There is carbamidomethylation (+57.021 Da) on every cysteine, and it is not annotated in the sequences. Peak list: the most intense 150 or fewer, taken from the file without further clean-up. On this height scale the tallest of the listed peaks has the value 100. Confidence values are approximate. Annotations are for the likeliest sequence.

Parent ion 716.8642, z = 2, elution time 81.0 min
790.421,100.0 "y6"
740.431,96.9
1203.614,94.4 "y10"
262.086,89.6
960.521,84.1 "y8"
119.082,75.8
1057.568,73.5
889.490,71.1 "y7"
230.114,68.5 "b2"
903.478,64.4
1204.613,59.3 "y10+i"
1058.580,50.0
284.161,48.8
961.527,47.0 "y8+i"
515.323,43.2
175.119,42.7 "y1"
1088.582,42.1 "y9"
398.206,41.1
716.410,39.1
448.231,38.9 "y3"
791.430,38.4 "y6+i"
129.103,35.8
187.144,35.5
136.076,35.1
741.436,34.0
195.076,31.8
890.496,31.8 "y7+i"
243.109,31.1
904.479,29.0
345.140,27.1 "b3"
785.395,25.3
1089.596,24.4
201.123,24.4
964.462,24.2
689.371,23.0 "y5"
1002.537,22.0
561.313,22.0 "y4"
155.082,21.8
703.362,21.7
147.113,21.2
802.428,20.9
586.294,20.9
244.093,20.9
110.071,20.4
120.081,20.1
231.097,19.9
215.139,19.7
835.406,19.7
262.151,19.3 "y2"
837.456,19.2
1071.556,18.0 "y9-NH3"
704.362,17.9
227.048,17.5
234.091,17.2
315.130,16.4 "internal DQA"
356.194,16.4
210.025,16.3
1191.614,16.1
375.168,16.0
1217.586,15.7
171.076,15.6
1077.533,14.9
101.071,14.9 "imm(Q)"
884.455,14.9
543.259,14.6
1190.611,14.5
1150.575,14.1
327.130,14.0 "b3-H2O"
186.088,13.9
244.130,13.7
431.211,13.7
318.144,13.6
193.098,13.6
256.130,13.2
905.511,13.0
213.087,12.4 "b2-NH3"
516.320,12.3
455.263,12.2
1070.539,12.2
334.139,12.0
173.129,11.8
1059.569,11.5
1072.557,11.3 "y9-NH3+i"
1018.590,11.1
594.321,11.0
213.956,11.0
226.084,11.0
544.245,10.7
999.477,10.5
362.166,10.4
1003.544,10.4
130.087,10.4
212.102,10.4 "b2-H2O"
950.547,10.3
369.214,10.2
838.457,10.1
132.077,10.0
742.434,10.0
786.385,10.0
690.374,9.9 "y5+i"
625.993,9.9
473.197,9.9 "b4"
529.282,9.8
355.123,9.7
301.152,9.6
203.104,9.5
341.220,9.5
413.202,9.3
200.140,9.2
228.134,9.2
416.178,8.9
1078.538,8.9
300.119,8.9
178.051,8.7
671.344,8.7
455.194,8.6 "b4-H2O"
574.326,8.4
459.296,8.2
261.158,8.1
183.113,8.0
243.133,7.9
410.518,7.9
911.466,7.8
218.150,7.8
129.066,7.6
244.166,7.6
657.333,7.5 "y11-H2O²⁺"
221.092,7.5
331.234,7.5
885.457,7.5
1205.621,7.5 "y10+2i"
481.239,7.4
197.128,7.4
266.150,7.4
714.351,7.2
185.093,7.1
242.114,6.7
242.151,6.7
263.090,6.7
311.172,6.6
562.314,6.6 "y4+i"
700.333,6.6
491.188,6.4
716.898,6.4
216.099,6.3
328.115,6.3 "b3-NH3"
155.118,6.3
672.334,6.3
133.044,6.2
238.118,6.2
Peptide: TQDQAVTQIWSR (confidence 0.99)
Molecular formula: C61H97N19O21; Theoretical neutral mass: 1431.7106 Da; Mass error: +2.2 ppm; Backbone bonds with an ion: 10 of 11; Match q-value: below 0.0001; Protein: MAM domain-containing protein (DPMN_011738, A0A9D4N5P9)

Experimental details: The sample analysed here came from Dreissena rostriformis bugensis. Cleaved with trypsin. Recorded on Q Exactive HF-X.